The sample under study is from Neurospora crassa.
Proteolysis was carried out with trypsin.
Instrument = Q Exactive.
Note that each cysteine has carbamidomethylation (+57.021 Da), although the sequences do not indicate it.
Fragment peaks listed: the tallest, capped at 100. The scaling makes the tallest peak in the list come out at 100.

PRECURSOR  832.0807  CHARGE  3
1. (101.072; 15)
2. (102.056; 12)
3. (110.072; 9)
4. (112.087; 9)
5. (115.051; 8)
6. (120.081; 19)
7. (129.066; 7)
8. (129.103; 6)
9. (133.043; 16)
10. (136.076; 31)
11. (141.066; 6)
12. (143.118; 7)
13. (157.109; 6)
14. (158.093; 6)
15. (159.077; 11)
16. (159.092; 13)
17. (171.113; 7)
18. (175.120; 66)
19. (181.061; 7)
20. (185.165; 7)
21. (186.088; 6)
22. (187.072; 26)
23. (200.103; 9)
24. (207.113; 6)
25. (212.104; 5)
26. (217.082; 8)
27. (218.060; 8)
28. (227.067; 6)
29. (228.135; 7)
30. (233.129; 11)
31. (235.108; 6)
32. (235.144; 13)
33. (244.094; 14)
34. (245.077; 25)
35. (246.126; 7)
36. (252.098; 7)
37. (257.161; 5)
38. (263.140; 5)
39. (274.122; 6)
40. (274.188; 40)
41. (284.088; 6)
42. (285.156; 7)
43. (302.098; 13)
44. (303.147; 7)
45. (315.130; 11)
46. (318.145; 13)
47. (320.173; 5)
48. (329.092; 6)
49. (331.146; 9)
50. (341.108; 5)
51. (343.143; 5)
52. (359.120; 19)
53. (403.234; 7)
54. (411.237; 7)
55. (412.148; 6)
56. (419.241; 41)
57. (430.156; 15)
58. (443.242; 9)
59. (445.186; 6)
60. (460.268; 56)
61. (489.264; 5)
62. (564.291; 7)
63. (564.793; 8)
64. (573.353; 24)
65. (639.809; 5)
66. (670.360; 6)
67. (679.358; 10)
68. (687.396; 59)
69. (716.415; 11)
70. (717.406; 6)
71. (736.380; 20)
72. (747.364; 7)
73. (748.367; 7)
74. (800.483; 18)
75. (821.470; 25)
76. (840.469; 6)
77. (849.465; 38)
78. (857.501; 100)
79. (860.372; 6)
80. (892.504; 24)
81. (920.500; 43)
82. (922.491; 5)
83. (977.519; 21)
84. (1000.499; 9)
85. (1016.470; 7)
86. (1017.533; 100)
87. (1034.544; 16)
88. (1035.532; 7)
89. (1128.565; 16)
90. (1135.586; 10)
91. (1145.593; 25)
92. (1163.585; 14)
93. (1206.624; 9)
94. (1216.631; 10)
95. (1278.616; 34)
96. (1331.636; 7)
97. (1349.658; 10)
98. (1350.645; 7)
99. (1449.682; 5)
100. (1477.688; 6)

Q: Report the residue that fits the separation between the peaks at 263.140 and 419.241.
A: It works out to 156.101, which fits arginine (R) (residue mass 156.101).

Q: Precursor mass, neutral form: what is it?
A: Result 2493.220 Da; calc: (m/z − 1.00728) × 3.

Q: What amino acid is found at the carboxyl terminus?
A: The residue is arginine (R).

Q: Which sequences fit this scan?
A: VYRPYGLAGGEDAQCGLNLWVR
Probability correct: 99%

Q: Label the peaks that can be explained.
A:
175.120	y1 +R
274.188	y2 +V
460.268	y3 +W
573.353	y4 +L
687.396	y5 +N
800.483	y6 +L
857.501	y7 +G
1017.533	y8 +C
1145.593	y9 +Q
1216.631	y10 +A
263.140	b2 +VY
419.241	b3 +R
679.358	b5 +PY
736.380	b6 +G
849.465	b7 +L
920.500	b8 +A
977.519	b9 +G
489.264	b9++
1034.544	b10 +G
1163.585	b11 +E
1278.616	b12 +D
639.809	b12++
1349.658	b13 +A
157.109	y1-H2O
158.093	y1-NH3
257.161	y2-NH3
443.242	y3-NH3
840.469	y7-NH3
1000.499	y8-NH3
1128.565	y9-NH3
235.144	a2
821.470	a7
892.504	a8
1135.586	a11
115.051	internal-GG
129.066	internal-AG
143.118	internal-GL-CO
159.077	internal-GE-CO
171.113	internal-GL
186.088	internal-AGG
187.072	internal-GE
200.103	internal-AQ
217.082	internal-ED-CO
218.060	internal-CG
227.067	internal-ED-H2O
228.135	internal-LN
244.094	internal-GGE
245.077	internal-ED
284.088	internal-GED-H2O
285.156	internal-GLN
302.098	internal-GED
315.130	internal-DAQ
318.145	internal-PYG
320.173	internal-YR
331.146	internal-CGL
359.120	internal-GGED
445.186	internal-CGLN
101.072	imm(Q)
102.056	imm(E)
112.087	imm(R-NH3)
133.043	imm(C(cam))
136.076	imm(Y)
159.092	imm(W)

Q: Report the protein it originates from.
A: 5-oxoprolinase (NCU04569, V5INS7), residues 1249 to 1270.